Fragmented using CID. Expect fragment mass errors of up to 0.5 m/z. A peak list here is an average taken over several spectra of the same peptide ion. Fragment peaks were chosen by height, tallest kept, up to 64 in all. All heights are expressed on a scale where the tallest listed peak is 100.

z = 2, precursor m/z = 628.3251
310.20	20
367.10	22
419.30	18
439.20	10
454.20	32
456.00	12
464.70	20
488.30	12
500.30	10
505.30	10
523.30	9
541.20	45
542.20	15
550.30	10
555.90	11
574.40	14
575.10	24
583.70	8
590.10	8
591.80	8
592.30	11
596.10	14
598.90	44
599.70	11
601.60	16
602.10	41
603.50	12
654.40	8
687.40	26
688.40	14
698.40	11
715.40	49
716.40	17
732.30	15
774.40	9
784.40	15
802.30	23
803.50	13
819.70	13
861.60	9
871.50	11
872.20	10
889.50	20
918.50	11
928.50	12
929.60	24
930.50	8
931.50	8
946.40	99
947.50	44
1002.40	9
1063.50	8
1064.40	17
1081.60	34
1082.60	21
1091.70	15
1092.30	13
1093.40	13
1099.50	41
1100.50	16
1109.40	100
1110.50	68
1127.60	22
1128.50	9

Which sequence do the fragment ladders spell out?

The uncharged mass of the precursor at m/z 628.3251 (2+) is 1254.636 Da.

y ladder (C-terminus first), start = water + proton (19.018):
y2 310.20: +291.18 = a gap (could be K/Q + Y, in either order)
y3 367.10: +56.90 = G
y4 454.20: +87.10 = S
y5 541.20: +87.00 = S
y6 654.40: +113.20 = L/I
y? 1002.40: +348.00 = a gap that this step does not resolve
y? 1099.50: +97.10 = P
Step from the final y ion to the whole peptide (MH+): 156.14 = R

From the N-terminus, the b series, with one proton (1.007) as its origin:
b? 439.20: +438.19 = a gap that this step does not resolve
b? 602.10: +162.90 = Y
b? 715.40: +113.30 = L/I
b? 802.30: +86.90 = S
b? 889.50: +87.20 = S
b? 946.40: +56.90 = G
b? 1109.40: +163.00 = Y
From the end of the b ladder to the whole peptide (MH+, less water): 128.23 = K/Q

From b 439.20, y 1002.40 and the neutral mass: 184.95 = a gap (could be A + N, or G + K/Q, in either order)

Partial sequence: RP[184.95 Da]YLSSGY(K/Q). Read L as L or I.

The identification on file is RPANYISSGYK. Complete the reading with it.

- AN: calculated 185.080, observed 184.95
Calculated mass 1254.636 Da; observed 1254.636 Da.

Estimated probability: 0.99
Peak annotations: 310.20 is y2; 367.10 is y3; 439.20 is b4; 454.20 is y4; 541.20 is y5; 542.20 is y5 13C; 550.30 is y10++; 602.10 is b5; 654.40 is y6; 698.40 is b6-NH3; 715.40 is b6; 716.40 is b6 13C; 784.40 is b7-H2O; 802.30 is b7; 889.50 is b8; 928.50 is b9-H2O; 946.40 is b9; 947.50 is b9 13C; 1002.40 is y9; 1099.50 is y10; 1100.50 is y10 13C; 1109.40 is b10; 1110.50 is b10 13C